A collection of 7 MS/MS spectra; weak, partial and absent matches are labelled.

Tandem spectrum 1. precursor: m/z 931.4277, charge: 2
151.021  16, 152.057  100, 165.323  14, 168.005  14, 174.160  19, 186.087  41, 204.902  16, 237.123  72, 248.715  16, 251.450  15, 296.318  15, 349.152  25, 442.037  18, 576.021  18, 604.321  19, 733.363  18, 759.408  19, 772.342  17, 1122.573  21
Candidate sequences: {"ANYFFEVQ[+0.9840]EESADIAK": "75%"}
Ions assigned: {"604.321": "y6+", "733.363": "y7+", "186.087": "b2+", "349.152": "b3+", "772.342": "b6+"}

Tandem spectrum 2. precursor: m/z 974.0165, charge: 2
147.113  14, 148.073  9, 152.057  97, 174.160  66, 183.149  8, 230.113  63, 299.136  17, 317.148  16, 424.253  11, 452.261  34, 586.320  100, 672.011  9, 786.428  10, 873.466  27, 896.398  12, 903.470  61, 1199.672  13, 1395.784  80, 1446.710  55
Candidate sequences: {"TQSFSPVNIVSTVPDQVK as its M+1 isotope": "90%"}
Cleavages seen: 8 of 17
Protein's organism: Caenorhabditis elegans
Ions assigned: {"147.113": "y1+", "586.320": "y5+", "786.428": "y7+", "873.466": "y8+", "1199.672": "y11+", "1395.784": "y13+", "230.113": "b2+", "317.148": "b3+", "299.136": "b3-H2O+", "424.253": "int(PVNI)"}

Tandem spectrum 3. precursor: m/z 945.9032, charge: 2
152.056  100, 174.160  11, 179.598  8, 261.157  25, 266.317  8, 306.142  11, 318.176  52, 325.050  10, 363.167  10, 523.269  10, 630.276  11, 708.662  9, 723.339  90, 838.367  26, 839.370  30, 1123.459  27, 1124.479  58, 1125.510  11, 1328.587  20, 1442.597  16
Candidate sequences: {"TGFGSGGGFGGGNN[+0.9840]GGSGFGGGK": "85%"}
Precursor mass error: -0.5 ppm
Cleavages seen: 7 of 22
Protein's organism: Caenorhabditis elegans
Ions assigned: {"261.157": "y3+", "318.176": "y4+", "723.339": "y9+", "838.367": "y10+", "1123.459": "y14+", "306.142": "b3+", "363.167": "b4+"}

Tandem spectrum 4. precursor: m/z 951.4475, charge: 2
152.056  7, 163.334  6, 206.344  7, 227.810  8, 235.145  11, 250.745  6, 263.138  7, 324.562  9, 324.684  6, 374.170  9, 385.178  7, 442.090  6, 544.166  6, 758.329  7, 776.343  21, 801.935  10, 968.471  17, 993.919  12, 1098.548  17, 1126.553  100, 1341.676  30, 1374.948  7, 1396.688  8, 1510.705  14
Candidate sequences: {"YVLTGRYDSAPATDGSGTA": "60%"}
Ions assigned: {"776.343": "y9+", "263.138": "b2+", "968.471": "b8+", "1126.553": "b10+", "1510.705": "b14+", "374.170": "y5-H2O+", "758.329": "y9-H2O+", "235.145": "a2+", "1098.548": "a10+"}

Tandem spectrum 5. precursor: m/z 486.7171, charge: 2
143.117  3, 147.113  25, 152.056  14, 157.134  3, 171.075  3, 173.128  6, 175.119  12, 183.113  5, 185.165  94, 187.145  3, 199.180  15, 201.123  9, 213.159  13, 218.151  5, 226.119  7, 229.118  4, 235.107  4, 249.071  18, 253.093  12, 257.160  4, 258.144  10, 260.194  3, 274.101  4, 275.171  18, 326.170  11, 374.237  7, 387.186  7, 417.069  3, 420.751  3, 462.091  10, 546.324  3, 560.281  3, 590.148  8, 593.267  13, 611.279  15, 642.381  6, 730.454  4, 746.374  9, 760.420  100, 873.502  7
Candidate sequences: {"HDTGLSLDD": "65%"}
Ions assigned: {"249.071": "y2+", "253.093": "b2+", "611.279": "b6+", "593.267": "b6-H2O+"}

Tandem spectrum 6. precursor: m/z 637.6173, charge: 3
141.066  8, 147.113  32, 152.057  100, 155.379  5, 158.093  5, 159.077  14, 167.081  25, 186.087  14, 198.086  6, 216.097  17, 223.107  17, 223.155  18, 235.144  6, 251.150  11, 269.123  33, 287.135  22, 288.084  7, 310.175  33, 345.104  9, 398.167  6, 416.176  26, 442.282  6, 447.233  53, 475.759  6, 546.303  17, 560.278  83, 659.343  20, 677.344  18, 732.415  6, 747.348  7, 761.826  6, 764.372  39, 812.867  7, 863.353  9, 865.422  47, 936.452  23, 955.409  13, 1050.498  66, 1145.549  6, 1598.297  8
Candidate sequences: {"ASQMN[+0.9840]GDGVNATSMVHYK": "90%"}
Precursor mass error: +0.1 ppm
Cleavages seen: 12 of 17
Protein's organism: Caenorhabditis elegans
Ions assigned: {"147.113": "y1+", "310.175": "y2+", "447.233": "y3+", "546.303": "y4+", "677.344": "y5+", "764.372": "y6+", "865.422": "y7+", "936.452": "y8+", "1050.498": "y9+", "747.348": "y14++", "812.867": "y15++", "159.077": "b2+", "287.135": "b3+", "141.066": "b2-H2O+", "269.123": "b3-H2O+", "158.093": "int(NA-CO)", "186.087": "int(NA)", "198.086": "int(SQ-H2O)", "216.097": "int(SQ)", "288.084": "int(N[+0.9840]GD)", "345.104": "int(N[+0.9840]GDG)"}

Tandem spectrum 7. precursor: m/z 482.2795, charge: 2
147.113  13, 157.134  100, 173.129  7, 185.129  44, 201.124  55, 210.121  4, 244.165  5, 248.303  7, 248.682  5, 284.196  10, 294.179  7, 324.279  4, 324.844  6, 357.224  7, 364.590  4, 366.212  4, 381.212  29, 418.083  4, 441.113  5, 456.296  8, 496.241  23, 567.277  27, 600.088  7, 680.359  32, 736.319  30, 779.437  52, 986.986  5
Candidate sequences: {"AIVLAN[+0.9840]SFK": "99%"}
Precursor mass error: +0.8 ppm
Cleavages seen: 7 of 8
Protein's organism: Caenorhabditis elegans
Ions assigned: {"147.113": "y1+", "294.179": "y2+", "381.212": "y3+", "496.241": "y4+", "567.277": "y5+", "680.359": "y6+", "779.437": "y7+", "185.129": "b2+", "284.196": "b3+", "157.134": "a2+"}

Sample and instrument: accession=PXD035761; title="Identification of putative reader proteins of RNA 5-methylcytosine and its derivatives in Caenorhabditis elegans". The sample derives from Caenorhabditis elegans. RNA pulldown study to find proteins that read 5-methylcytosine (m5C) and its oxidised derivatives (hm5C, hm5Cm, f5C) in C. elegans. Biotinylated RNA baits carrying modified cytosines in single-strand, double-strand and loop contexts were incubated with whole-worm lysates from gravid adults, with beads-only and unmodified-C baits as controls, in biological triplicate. Protease used: trypsin. Instrument | Q Exactive. Charge deconvolution was applied to those fragments whose charge was readable.